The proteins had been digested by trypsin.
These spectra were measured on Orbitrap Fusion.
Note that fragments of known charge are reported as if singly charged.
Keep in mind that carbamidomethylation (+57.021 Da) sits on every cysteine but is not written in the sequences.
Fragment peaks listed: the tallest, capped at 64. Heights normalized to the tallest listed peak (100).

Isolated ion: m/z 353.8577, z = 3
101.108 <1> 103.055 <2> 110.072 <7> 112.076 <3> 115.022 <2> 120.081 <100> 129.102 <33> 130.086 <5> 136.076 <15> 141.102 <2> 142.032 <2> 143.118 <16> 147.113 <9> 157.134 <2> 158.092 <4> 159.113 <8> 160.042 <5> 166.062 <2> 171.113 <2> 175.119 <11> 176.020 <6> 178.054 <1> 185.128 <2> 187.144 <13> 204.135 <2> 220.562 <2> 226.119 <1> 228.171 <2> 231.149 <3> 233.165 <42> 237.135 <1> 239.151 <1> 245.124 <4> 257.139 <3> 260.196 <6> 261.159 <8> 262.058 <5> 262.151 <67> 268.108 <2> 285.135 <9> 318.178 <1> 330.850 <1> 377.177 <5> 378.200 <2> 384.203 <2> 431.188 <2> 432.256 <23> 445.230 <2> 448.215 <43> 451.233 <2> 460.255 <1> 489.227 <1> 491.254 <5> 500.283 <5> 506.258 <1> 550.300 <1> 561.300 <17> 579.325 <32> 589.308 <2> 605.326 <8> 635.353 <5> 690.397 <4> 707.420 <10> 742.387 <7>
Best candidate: AVFHVQSSGK
Chance of being right: 0.99
Modified residues: none
Molecular formula: C47H74N14O14
Calculated monoisotopic mass: 1058.5509 Da
Mass error: +0.4 ppm
Share of listed intensity explained: 34%
Bond coverage: 7 of 9
Neutral mass: 1058.551 Da
Order taken from the database: A1-V2
Fragment annotation: 147.113 y_1; 204.135 y_2; 378.200 y_4; 506.258 y_5; 605.326 y_6; 742.387 y_7; 445.230 y_8++; 171.113 b_2; 318.178 b_3; 129.102 y_1-H2O; 130.086 y_1-NH3; 489.227 y_5-NH3; 143.118 a_2; 384.203 int. VFH; 101.108 immonium K; 110.072 immonium H; 120.081 immonium F